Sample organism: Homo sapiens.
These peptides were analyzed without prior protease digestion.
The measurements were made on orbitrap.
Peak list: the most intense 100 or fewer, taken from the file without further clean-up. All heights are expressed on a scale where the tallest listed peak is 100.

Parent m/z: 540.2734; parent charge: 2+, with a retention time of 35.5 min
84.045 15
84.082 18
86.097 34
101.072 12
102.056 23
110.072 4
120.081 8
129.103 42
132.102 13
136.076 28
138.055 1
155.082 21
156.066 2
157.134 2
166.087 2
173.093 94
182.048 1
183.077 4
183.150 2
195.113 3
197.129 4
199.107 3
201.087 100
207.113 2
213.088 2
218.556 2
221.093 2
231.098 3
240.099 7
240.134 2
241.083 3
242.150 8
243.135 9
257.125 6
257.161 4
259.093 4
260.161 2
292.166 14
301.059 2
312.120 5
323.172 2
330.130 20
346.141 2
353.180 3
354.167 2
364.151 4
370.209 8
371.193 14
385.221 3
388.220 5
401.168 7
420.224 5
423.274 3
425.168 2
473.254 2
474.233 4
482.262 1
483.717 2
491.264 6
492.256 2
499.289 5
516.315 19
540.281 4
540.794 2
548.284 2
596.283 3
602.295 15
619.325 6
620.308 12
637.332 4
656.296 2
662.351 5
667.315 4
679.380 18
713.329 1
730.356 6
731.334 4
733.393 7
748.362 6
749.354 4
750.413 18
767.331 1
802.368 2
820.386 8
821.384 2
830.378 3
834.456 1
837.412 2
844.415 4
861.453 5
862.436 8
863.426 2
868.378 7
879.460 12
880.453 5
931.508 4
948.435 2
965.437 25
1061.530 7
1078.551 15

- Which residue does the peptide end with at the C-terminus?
  The residue is leucine or isoleucine (L/I).

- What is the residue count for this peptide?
  9 residues in total.

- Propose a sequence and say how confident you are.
  - AEEAYKQQI	very strong, 99%

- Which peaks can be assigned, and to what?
  y1 +I = 132.102, y2 +Q = 260.161, y3 +Q = 388.220, y4 +K = 516.315, y5 +Y = 679.380, y6 +A = 750.413, y7 +E = 879.460, b2 +AE = 201.087, b3 +E = 330.130, b4 +A = 401.168, b7 +YKQ = 820.386, b8 +Q = 948.435, y2-H2O = 242.150, y2-NH3 = 243.135, y3-H2O = 370.209, y3-NH3 = 371.193, y4-NH3 = 499.289, y5-NH3 = 662.351, y6-NH3 = 733.393, y7-H2O = 861.453, y7-NH3 = 862.436, b2-H2O = 183.077, b3-H2O = 312.120, b7-H2O = 802.368, a2 = 173.093, int. EE-CO = 231.098, int. EE-H2O = 241.083, int. QQ = 257.125, int. KQ = 257.161, int. EE = 259.093, int. YK = 292.166, int. EAY-H2O = 346.141, int. EAY = 364.151, int. KQQ = 385.221, int. YKQ = 420.224, int. AYKQ = 491.264, int. YKQQ = 548.284, E-H2O immonium = 84.045, K-NH3 immonium = 84.082, L/I immonium = 86.097, Q immonium = 101.072, E immonium = 102.056, Y immonium = 136.076, b7 isotope = 821.384

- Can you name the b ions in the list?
  b2, b3, b4, b7 and b8.

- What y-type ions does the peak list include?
  y1, y2, y3, y4, y5, y6 and y7.

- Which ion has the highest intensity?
  The peak at m/z 201.087 is the ion b2, which here means the first 2 residues (AE), charge 1+.